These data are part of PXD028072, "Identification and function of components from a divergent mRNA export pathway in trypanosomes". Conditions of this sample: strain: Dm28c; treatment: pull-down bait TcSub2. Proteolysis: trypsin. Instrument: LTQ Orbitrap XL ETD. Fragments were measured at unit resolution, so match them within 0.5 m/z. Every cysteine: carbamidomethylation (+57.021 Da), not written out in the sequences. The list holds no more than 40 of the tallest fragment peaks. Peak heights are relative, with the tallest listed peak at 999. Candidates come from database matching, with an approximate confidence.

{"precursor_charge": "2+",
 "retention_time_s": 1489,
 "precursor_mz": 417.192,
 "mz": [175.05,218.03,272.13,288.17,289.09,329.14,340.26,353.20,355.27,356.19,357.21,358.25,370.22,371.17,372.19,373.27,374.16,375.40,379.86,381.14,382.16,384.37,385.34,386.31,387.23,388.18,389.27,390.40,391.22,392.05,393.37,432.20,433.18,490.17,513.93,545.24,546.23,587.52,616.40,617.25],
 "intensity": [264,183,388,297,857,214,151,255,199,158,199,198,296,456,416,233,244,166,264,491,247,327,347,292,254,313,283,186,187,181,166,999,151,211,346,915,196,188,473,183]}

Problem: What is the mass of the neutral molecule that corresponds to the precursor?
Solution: By the relation M = (m/z − 1.00728) × 2, M is 832.369 Da.

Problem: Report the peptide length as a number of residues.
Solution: It has 7 residues.

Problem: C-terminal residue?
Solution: R (arginine).

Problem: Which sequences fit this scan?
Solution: CGAICPR - high, 98%

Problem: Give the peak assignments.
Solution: y3 = 432.20, y4 = 545.24, b3 = 289.09, y5 = 616.40, y2 = 272.13, y1 = 175.05, y4+i = 546.23, y5+i = 617.25, b2 = 218.03, y3+i = 433.18

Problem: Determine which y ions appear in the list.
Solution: y1, y2, y3, y4 and y5.

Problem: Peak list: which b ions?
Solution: b2 and b3.